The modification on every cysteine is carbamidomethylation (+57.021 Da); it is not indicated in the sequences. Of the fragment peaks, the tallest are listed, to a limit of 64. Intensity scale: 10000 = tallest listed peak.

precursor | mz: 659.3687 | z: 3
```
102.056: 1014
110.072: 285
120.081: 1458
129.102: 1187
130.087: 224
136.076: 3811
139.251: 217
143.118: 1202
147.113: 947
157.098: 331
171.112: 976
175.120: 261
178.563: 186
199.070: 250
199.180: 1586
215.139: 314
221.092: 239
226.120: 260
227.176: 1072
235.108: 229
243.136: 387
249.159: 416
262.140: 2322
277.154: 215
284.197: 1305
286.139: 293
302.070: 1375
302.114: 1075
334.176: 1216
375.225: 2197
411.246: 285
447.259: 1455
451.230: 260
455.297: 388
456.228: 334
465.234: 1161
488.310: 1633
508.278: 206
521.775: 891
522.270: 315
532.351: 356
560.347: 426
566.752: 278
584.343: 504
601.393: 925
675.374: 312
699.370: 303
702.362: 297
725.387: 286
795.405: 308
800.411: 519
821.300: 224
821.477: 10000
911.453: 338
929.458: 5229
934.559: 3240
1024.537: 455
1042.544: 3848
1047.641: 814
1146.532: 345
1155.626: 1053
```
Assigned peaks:
y1 +K: 147.113
y2 +D: 262.140
y3 +I: 375.225
y4 +L: 488.310
y5 +I: 601.393
y7 +YG: 821.477
y7^2: 411.246
y8 +I: 934.559
y9 +L: 1047.641
b2 +VG: 157.098
b5 +GKL: 455.297
b6 +E: 584.343
b7 +D: 699.370
b8 +T: 800.411
b9 +E: 929.458
b9^2: 465.234
b10 +L: 1042.544
b10^2: 521.775
b11 +I: 1155.626
y1-NH3: 130.087
b9-H2O: 911.453
b9-H2O^2: 456.228
b10-H2O: 1024.537
a2: 129.102
internal GI-CO: 143.118
internal GI: 171.112
internal LI-CO: 199.180
internal LE-CO: 215.139
internal YG: 221.092
internal LI: 227.176
internal LE: 243.136
internal IY-CO: 249.159
internal IY: 277.154
internal GIL: 284.197
internal IYG: 334.176
internal LIYG: 447.259
immonium E: 102.056
immonium Y: 136.076
Potential peptides:
1. VGGKLEDTELIYGILIDK (confidence 0.99)
Modified residues: none
Calculated monoisotopic mass: 1975.0878 Da
Residues whose order the peaks leave open: V1-G2, G3-L5, Y12-G13

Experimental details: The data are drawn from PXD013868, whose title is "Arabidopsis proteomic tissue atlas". Taxon: Arabidopsis thaliana. Conditions of this sample: strain: Columbia-0; genotype: wild type. The proteins were cleaved with trypsin. These are HCD spectra acquired on Q Exactive HF.